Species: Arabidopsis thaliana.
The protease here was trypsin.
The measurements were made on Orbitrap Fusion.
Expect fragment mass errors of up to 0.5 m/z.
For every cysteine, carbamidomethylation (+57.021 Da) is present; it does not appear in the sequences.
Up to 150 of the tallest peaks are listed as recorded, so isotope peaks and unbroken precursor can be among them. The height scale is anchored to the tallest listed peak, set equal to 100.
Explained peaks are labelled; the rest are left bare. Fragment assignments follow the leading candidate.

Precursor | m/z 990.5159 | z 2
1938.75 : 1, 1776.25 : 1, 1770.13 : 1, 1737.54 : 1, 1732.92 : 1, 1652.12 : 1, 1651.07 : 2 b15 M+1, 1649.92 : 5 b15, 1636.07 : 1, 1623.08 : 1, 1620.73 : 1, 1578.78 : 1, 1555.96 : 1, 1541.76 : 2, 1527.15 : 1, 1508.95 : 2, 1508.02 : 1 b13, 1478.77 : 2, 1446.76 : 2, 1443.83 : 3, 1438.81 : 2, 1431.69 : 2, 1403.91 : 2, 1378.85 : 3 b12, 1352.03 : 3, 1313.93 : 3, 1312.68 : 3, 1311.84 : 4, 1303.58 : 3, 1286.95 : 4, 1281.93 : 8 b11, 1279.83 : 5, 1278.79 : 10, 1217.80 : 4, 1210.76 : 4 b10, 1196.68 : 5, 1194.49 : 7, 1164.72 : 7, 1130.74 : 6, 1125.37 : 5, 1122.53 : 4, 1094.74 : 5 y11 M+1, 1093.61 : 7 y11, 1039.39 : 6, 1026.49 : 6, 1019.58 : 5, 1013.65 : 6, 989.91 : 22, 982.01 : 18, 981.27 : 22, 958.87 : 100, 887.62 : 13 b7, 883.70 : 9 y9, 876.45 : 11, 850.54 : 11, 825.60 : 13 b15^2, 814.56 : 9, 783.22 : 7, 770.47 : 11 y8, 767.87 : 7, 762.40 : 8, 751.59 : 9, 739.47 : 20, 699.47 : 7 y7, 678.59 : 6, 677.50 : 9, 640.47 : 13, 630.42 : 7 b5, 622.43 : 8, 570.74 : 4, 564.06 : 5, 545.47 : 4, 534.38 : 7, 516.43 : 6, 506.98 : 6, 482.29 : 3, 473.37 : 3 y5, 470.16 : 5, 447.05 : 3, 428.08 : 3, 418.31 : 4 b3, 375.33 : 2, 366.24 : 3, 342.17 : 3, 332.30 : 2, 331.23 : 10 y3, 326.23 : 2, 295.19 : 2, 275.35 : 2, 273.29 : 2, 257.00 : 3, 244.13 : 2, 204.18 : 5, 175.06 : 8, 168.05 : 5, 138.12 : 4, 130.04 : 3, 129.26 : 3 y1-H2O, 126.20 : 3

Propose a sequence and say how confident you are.
M(ox)RNPDEKPLIAPEAAPSK [0.99]